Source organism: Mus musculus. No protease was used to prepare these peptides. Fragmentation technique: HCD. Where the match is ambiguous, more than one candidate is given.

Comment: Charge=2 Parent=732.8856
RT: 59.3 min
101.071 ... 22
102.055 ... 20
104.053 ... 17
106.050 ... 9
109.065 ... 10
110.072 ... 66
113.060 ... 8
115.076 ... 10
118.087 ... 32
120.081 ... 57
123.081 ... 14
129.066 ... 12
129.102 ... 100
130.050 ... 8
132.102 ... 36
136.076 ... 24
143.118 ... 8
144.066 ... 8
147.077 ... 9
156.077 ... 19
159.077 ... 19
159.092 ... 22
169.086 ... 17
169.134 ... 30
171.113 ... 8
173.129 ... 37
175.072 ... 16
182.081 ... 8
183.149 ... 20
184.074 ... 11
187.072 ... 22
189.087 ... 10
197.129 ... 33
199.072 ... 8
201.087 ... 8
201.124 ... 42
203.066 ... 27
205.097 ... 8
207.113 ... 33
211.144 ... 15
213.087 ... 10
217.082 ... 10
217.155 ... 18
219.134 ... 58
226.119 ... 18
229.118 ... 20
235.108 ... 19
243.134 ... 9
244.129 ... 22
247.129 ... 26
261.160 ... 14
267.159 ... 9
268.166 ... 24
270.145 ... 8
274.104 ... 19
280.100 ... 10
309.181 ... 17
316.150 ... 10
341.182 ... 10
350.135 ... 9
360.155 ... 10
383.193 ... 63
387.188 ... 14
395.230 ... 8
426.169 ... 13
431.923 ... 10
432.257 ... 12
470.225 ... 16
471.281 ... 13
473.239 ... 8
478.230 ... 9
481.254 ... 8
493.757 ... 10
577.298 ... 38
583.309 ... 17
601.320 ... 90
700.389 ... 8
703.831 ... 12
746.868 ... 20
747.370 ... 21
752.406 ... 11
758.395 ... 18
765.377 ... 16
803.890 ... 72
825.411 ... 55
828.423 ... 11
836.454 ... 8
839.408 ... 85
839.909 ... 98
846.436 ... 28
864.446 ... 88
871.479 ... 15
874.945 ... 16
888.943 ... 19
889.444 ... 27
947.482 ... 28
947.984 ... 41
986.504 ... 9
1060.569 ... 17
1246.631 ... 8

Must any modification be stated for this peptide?
Modifications to report: none.

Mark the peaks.
601.320: y6 | 864.446: b8 | 383.193: b7++ | 219.134: y2 | 201.124: y2-H2O | 577.298: b5 | 132.102: y1 | 846.436: b8-H2O | 268.166: internal PVA | 136.076: Y immonium | 244.129: b2 | 747.370: b7-H2O | 274.104: internal ADS | 226.119: b2-H2O | 1060.569: b10 | 583.309: y6-H2O | 765.377: b7 | 470.225: internal PVADS | 387.188: y4-H2O | 316.150: y3-H2O | 350.135: internal DYA | 478.230: b4 | 1246.631: b12 | 481.254: b9++ | 700.389: y7 | 836.454: a8

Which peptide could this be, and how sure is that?
KDYAVSTVPVADSL
Confidence: 99%